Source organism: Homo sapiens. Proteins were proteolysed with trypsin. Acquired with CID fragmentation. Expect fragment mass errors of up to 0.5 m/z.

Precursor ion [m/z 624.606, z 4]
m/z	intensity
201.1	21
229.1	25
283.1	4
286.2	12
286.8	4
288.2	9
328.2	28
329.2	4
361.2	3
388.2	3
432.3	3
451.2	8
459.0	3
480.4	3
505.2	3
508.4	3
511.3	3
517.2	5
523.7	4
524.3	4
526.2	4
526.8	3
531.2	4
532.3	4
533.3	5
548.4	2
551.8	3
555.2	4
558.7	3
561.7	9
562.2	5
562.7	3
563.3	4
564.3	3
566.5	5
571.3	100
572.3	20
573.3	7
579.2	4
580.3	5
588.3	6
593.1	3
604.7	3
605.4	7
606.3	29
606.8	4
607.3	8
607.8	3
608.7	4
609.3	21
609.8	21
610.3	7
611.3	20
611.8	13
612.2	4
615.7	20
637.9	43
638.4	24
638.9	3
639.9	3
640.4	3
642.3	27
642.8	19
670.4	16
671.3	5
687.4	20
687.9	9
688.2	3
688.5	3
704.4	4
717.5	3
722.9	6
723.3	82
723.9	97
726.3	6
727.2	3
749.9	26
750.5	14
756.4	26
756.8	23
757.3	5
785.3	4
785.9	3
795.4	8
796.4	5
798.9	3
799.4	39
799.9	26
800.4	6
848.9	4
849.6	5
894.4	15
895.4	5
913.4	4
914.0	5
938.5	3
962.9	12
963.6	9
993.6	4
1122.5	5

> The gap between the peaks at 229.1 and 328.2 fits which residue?
They sit 99.1 apart, and that matches valine (V) (residue mass 99.1).

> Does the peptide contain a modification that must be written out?
Yes, the peptide bears a TMTpro tag on K15.

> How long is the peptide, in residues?
It has 21 residues.

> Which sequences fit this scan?
DIVPGDIVEIAVGDK[TMTpro]VPADIR
Certainty: confident

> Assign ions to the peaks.
201.1 (a2) | 229.1 (b2) | 286.2 (y5 2+) | 288.2 (y2) | 328.2 (b3) | 561.7 (b11 2+) | 571.3 (y5) | 572.3 (y5 iso1) | 609.3 (y8 2+) | 611.3 (b12 2+) | 637.9 (y9 2+) | 670.4 (y6) | 671.3 (y6 iso1) | 687.4 (y10 2+) | 723.9 (y18 3+) | 756.4 (y19 3+) | 938.5 (b9) | 962.9 (b16 2+) | 1122.5 (b11)

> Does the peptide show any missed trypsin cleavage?
Cleavage did not occur after K15; the total is 1.